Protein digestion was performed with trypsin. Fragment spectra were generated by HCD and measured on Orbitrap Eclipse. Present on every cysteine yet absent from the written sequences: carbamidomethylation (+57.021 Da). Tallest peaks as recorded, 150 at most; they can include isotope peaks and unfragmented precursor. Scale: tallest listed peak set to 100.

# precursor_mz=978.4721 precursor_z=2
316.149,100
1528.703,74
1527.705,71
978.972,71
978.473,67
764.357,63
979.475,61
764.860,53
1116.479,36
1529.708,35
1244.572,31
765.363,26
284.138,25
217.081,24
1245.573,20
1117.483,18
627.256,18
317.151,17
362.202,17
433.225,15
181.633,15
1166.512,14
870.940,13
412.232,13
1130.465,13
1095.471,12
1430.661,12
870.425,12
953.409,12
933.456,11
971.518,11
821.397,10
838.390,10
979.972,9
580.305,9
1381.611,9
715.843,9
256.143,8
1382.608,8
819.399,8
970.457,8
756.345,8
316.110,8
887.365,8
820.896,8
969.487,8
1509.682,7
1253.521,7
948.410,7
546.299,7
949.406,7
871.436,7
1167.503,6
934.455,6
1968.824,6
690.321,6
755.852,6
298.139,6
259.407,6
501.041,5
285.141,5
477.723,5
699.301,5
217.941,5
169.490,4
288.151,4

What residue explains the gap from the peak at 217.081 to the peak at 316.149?
That is a gap of 99.068, so it matches valine (V) (residue mass 99.068).

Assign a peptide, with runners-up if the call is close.
TDVLPWKYDEEFASQK (secure)

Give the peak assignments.
362.202,y3
580.305,y5
838.390,y7
953.409,y8
1116.479,y9
1244.572,y10
1430.661,y11
1527.705,y12
764.357,y12^2
820.896,y13^2
870.425,y14^2
217.081,b2
316.149,b3
1509.682,y12-H2O
298.139,b3-H2O
288.151,a3
978.473,parent^2
256.143,internal-PW-CO
284.138,internal-PW
412.232,internal-PWK
690.321,internal-PWKYD
285.141,internal-PW isotope
317.151,b3 isotope
764.860,y12^2 isotope
765.363,y12^2 2nd isotope
821.397,y13^2 isotope
978.972,parent^2 isotope
979.475,parent^2 2nd isotope
979.972,parent^2 3rd isotope
1117.483,y9 isotope
1245.573,y10 isotope
1528.703,y12 isotope
1529.708,y12 2nd isotope

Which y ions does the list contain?
y3, y5, y7, y8, y9, y10, y11, y12, y13 and y14.

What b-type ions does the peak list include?
b2 and b3.

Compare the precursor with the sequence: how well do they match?
-0.8 ppm, based on a calculated m/z of 978.4729.